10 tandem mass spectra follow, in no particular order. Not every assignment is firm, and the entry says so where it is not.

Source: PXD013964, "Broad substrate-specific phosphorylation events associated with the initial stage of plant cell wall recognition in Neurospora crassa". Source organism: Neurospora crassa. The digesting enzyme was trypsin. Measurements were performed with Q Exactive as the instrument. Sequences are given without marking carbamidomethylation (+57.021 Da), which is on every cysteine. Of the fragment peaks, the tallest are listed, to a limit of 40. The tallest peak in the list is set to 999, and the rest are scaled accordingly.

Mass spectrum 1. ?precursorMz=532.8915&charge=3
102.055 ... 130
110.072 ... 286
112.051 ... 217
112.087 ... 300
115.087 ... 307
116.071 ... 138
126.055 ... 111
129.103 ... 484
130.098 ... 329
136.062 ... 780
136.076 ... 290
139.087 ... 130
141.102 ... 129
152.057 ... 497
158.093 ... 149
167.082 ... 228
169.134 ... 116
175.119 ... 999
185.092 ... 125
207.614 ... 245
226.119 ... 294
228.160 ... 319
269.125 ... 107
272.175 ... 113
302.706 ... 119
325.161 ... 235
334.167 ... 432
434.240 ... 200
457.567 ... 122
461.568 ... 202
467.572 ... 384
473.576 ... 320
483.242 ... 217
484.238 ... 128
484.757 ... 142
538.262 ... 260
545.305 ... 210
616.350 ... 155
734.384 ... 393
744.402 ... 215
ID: unidentified

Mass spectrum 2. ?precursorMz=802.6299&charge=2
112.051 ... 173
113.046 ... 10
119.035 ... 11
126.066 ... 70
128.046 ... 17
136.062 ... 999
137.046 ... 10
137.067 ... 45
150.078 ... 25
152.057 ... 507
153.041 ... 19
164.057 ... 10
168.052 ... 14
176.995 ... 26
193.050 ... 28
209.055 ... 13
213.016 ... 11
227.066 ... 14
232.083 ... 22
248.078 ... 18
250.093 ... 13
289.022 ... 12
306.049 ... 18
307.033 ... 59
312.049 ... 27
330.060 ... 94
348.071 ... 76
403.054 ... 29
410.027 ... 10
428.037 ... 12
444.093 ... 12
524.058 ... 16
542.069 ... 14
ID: unknown

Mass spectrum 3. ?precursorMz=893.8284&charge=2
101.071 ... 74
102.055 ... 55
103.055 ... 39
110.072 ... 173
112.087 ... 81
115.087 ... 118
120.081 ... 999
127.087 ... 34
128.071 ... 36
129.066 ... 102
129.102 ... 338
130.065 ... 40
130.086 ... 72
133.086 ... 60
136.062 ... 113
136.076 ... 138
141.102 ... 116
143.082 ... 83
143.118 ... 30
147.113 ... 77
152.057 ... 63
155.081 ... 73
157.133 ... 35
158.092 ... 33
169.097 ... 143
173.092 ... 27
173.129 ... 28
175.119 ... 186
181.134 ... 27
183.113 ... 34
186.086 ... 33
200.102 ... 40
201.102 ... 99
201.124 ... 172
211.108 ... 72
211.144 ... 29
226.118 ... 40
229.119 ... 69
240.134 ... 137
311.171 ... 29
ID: no reliable match

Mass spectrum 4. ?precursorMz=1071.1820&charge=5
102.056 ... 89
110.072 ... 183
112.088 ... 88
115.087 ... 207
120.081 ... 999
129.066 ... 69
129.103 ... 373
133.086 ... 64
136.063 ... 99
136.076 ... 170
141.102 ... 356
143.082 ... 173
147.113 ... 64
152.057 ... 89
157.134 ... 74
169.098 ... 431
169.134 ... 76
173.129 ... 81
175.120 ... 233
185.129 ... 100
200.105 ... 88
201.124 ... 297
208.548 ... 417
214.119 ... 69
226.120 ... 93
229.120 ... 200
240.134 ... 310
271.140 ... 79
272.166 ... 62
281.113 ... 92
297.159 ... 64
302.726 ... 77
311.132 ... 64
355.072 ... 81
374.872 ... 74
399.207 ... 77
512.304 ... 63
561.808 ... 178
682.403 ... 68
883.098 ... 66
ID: unknown

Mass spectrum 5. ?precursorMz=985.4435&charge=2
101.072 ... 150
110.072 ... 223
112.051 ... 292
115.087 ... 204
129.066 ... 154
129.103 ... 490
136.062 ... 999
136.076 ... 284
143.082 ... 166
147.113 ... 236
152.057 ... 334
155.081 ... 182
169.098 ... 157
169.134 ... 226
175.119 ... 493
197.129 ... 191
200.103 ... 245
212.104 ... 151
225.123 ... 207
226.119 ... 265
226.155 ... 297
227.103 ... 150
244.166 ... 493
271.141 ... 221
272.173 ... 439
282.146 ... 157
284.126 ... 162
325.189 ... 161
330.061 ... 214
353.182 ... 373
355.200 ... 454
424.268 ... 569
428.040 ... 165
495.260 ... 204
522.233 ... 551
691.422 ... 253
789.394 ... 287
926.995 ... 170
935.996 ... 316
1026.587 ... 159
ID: unassigned

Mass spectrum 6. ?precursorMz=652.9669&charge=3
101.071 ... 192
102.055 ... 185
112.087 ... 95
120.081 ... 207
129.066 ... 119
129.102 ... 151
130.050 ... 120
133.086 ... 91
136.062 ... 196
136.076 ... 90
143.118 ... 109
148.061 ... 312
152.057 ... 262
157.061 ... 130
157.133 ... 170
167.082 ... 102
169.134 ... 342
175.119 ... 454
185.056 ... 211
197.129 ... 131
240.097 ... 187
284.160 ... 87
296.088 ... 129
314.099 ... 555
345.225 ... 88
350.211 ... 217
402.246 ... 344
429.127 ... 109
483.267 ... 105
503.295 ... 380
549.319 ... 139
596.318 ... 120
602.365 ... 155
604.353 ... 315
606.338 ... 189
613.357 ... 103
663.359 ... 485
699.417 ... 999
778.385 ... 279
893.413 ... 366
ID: AGQSSSFRNVSACNRCR, 50%
Peaks accounted for:
101.071 ... 192 "a2"
102.055 ... 185 "none"
112.087 ... 95 "immonium R-NH3"
120.081 ... 207 "immonium F"
129.066 ... 119 "b2"
129.102 ... 151 "none"
130.050 ... 120 "none"
133.086 ... 91 "none"
136.062 ... 196 "none"
136.076 ... 90 "none"
143.118 ... 109 "none"
148.061 ... 312 "none"
152.057 ... 262 "none"
157.061 ... 130 "none"
157.133 ... 170 "none"
167.082 ... 102 "none"
169.134 ... 342 "none"
175.119 ... 454 "y1"
185.056 ... 211 "none"
197.129 ... 131 "none"
240.097 ... 187 "b3-NH3"
284.160 ... 87 "none"
296.088 ... 129 "none"
314.099 ... 555 "none"
345.225 ... 88 "none"
350.211 ... 217 "none"
402.246 ... 344 "none"
429.127 ... 109 "none"
483.267 ... 105 "none"
503.295 ... 380 "none"
549.319 ... 139 "none"
596.318 ... 120 "none"
602.365 ... 155 "none"
604.353 ... 315 "none"
606.338 ... 189 "none"
613.357 ... 103 "none"
663.359 ... 485 "none"
699.417 ... 999 "none"
778.385 ... 279 "none"
893.413 ... 366 "none"

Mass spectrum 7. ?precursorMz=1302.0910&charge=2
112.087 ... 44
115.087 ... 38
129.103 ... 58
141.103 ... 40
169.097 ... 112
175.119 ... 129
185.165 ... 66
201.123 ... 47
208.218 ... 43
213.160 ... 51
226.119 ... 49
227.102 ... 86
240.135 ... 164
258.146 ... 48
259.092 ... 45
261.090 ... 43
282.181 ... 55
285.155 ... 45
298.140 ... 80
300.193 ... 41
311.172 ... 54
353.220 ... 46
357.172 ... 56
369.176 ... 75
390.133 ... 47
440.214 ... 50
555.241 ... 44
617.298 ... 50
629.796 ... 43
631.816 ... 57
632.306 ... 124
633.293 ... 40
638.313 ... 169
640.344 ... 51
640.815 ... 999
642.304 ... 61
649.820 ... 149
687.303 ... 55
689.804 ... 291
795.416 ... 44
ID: unassigned

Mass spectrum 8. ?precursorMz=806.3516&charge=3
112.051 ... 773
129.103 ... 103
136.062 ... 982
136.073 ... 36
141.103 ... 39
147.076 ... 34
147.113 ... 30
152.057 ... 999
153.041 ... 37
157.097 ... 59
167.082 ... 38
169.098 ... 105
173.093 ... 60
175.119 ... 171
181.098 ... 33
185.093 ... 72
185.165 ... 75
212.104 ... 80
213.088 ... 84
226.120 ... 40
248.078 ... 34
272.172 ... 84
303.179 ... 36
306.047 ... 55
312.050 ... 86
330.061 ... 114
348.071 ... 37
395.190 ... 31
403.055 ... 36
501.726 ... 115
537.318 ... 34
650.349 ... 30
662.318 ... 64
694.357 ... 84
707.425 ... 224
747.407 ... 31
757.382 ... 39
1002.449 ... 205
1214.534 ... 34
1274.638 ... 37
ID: VIADAT(+79.97)PPAESAPDPNETEEQR, 55%; else VIADATPPAES(+79.97)APDPNETEEQR, 30%
Same sequence; the site is what is uncertain.
Source protein: C3H1-type domain-containing protein (NCU04254, Q7S7T0)
Location: 1035-1056
Peaks accounted for for the first candidate:
112.051 ... 773 "none"
129.103 ... 103 "none"
136.062 ... 982 "none"
136.073 ... 36 "none"
141.103 ... 39 "none"
147.076 ... 34 "none"
147.113 ... 30 "none"
152.057 ... 999 "none"
153.041 ... 37 "none"
157.097 ... 59 "none"
167.082 ... 38 "none"
169.098 ... 105 "none"
173.093 ... 60 "none"
175.119 ... 171 "y1"
181.098 ... 33 "none"
185.093 ... 72 "none"
185.165 ... 75 "a2"
212.104 ... 80 "none"
213.088 ... 84 "none"
226.120 ... 40 "none"
248.078 ... 34 "none"
272.172 ... 84 "none"
303.179 ... 36 "y2"
306.047 ... 55 "none"
312.050 ... 86 "none"
330.061 ... 114 "none"
348.071 ... 37 "none"
395.190 ... 31 "none"
403.055 ... 36 "none"
501.726 ... 115 "y8 2+"
537.318 ... 34 "none"
650.349 ... 30 "b7-H3PO4"
662.318 ... 64 "y5"
694.357 ... 84 "none"
707.425 ... 224 "none"
747.407 ... 31 "b8-H3PO4"
757.382 ... 39 "none"
1002.449 ... 205 "y8"
1214.534 ... 34 "y10"
1274.638 ... 37 "none"

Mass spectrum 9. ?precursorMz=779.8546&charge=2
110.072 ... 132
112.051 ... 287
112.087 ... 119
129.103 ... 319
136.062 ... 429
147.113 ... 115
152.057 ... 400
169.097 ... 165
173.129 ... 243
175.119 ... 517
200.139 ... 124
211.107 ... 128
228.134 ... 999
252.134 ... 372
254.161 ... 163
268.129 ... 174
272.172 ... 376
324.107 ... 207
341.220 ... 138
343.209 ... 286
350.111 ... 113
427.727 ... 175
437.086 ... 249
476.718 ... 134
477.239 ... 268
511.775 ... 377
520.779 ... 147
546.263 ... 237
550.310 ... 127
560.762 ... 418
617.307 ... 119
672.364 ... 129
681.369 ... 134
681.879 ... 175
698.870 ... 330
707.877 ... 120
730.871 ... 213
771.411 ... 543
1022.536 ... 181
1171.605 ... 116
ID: INLPAT(+79.97)PKS(+79.97)GGTSR, 85%; else INLPAT(+79.97)PKSGGTS(+79.97)R, 10%
Same sequence; the site is what is uncertain.
Share of listed intensity explained: 41%
Source protein: non-specific serine/threonine protein kinase (mus-59, Q7SCY3)
Location: 701-714
Peaks accounted for for the first candidate:
110.072 ... 132 "none"
112.051 ... 287 "none"
112.087 ... 119 "immonium R-NH3"
129.103 ... 319 "none"
136.062 ... 429 "none"
147.113 ... 115 "none"
152.057 ... 400 "none"
169.097 ... 165 "none"
173.129 ... 243 "none"
175.119 ... 517 "y1"
200.139 ... 124 "a2"
211.107 ... 128 "b2-NH3"
228.134 ... 999 "b2"
252.134 ... 372 "none"
254.161 ... 163 "none"
268.129 ... 174 "none"
272.172 ... 376 "none"
324.107 ... 207 "none"
341.220 ... 138 "b3"
343.209 ... 286 "none"
350.111 ... 113 "int. PAT(+79.97)"
427.727 ... 175 "none"
437.086 ... 249 "none"
476.718 ... 134 "y9-H3PO4 2+"
477.239 ... 268 "y5"
511.775 ... 377 "none"
520.779 ... 147 "none"
546.263 ... 237 "y6-H3PO4"
550.310 ... 127 "none"
560.762 ... 418 "y11-H3PO4 2+"
617.307 ... 119 "y12-H3PO4 2+"
672.364 ... 129 "none"
681.369 ... 134 "none"
681.879 ... 175 "none"
698.870 ... 330 "none"
707.877 ... 120 "none"
730.871 ... 213 "parent-H3PO4 2+"
771.411 ... 543 "y8-H3PO4"
1022.536 ... 181 "none"
1171.605 ... 116 "none"

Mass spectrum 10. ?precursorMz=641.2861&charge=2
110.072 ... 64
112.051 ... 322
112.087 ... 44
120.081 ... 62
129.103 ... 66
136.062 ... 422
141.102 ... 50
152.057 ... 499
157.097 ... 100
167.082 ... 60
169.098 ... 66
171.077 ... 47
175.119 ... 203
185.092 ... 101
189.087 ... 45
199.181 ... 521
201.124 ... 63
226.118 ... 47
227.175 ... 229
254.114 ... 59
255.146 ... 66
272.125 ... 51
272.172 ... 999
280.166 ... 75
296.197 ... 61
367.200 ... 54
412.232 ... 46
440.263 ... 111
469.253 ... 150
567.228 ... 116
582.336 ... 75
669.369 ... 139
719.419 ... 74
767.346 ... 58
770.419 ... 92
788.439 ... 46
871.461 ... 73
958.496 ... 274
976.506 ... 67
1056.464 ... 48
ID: none found